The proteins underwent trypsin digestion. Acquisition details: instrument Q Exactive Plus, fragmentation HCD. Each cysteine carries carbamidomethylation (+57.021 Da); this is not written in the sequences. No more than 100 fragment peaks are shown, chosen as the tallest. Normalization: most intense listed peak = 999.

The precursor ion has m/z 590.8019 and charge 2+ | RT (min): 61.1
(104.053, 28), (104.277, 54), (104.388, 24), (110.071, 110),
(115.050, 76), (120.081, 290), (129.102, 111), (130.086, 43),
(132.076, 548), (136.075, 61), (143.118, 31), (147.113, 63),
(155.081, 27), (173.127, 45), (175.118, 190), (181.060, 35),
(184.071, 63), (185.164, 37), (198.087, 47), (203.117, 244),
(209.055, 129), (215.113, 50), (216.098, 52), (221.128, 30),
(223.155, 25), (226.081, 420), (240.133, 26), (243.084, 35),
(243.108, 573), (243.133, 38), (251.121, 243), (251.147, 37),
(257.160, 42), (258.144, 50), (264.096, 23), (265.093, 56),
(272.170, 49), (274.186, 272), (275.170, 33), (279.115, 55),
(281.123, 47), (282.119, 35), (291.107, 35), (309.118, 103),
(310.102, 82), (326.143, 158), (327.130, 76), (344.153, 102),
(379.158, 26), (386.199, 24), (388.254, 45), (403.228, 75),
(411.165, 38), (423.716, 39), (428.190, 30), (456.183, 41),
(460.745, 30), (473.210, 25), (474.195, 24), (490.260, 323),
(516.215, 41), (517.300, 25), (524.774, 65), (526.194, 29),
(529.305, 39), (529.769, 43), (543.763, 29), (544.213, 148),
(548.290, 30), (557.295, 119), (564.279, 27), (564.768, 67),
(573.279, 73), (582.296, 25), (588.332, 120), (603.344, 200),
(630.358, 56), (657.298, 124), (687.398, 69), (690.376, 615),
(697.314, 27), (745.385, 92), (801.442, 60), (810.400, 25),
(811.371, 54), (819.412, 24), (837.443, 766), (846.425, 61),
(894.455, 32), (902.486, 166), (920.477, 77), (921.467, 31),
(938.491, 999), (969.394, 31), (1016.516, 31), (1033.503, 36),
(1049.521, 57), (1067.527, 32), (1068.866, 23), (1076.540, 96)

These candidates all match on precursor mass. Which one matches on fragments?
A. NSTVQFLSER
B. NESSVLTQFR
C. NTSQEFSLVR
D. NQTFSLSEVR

NQTFSLSEVR (D).

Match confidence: 99%
Assigned peaks:
938.491,y8+
837.443,y7+
690.376,y6+
243.108,b2+
226.081,b2-NH3+
490.260,y4+
120.081,immonium F
274.186,y2+
603.344,y5+
175.118,y1+
326.143,b3-H2O+
344.153,b3+
920.477,y8-H2O+
327.130,b3-NH3+
403.228,y3+
524.774,y9-H2O++
1049.521,y9-NH3+
215.113,a2+
257.160,y2-NH3+
921.467,y8-NH3+
460.745,y8-H2O++
473.210,b4-H2O+
386.199,y3-NH3+
474.195,b4-NH3+